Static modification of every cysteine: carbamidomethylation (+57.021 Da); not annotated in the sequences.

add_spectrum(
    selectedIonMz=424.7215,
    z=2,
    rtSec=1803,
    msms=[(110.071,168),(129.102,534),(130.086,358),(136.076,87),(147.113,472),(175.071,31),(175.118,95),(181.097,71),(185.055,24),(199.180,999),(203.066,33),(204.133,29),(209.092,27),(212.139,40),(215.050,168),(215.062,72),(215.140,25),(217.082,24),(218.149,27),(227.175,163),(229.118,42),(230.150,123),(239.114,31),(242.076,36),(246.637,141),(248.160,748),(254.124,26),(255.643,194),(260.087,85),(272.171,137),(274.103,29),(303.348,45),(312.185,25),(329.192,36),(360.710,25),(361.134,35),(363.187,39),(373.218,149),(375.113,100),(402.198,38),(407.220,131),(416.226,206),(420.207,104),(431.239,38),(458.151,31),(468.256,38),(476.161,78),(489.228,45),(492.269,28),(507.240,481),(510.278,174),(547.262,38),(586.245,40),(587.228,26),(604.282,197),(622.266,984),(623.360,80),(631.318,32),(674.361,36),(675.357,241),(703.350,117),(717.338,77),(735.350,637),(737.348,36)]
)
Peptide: ILDSGDTK
Estimated confidence: firm
Formula: C35H61N9O15 | Explained intensity: 66% | Protein match: DNA-directed RNA polymerase subunit beta' (rpoC, B9L7J7) | Protein positions: 1390-1397 | Observed mass: 847.428 Da
Fragment assignments: 129.102 [y(1)-H2O] | 130.086 [y(1)-NH3] | 147.113 [y(1)] | 175.071 [DS-CO internal] | 185.055 [DS-H2O internal] | 199.180 [a(2)] | 203.066 [DS internal] | 217.082 [DT internal] | 227.175 [b(2)] | 229.118 [LD internal] | 230.150 [y(2)-H2O] | 242.076 [DSG-H2O internal] | 248.160 [y(2)] | 254.124 [y(5)++] | 260.087 [DSG internal] | 274.103 [GDT internal] | 361.134 [SGDT internal] | 363.187 [y(3)] | 375.113 [DSGD internal] | 402.198 [y(4)-H2O] | 420.207 [y(4)] | 489.228 [y(5)-H2O] | 507.240 [y(5)] | 622.266 [y(6)] | 717.338 [y(7)-H2O] | 735.350 [y(7)]

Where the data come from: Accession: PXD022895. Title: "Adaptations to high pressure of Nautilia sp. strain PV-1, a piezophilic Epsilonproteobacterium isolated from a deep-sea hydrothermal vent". The sample material stems from Nautilia sp. PV-1. Sample details: strain: PV-1; material: cells; genome: NZ_CP026530. Digestion: trypsin. Spectra were acquired on Q Exactive HF.